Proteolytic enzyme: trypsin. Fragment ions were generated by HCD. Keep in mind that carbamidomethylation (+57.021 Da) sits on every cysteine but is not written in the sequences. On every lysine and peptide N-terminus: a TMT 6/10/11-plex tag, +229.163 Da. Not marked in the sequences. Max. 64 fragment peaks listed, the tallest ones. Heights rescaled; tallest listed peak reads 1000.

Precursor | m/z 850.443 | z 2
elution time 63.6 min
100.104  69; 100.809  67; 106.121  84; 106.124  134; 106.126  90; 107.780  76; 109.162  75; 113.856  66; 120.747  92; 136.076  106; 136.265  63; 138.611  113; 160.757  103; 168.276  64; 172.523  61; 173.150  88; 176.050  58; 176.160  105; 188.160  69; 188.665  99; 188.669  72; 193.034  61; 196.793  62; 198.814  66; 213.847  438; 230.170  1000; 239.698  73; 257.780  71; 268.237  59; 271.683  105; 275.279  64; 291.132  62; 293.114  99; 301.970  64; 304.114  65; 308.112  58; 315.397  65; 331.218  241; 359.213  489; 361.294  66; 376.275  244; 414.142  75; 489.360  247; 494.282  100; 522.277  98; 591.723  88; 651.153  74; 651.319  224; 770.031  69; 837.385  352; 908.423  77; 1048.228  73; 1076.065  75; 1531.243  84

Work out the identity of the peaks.
* 376.275 = y1 +K
* 489.360 = y2 +I
* 359.213 = b1 +E
* 522.277 = b2 +Y
* 651.319 = b3 +E
* 837.385 = b5 +AD
* 908.423 = b6 +A
* 331.218 = a1
* 494.282 = a2
* 304.114 = STD internal
* 136.076 = Imm-Y
* 230.170 = intact tag

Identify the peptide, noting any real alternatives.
{"EYEADASTDIK": "99%"}

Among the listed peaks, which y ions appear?
y1 and y2.

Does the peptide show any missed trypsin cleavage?
The peptide contains none.

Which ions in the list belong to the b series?
b1, b2, b3, b5 and b6.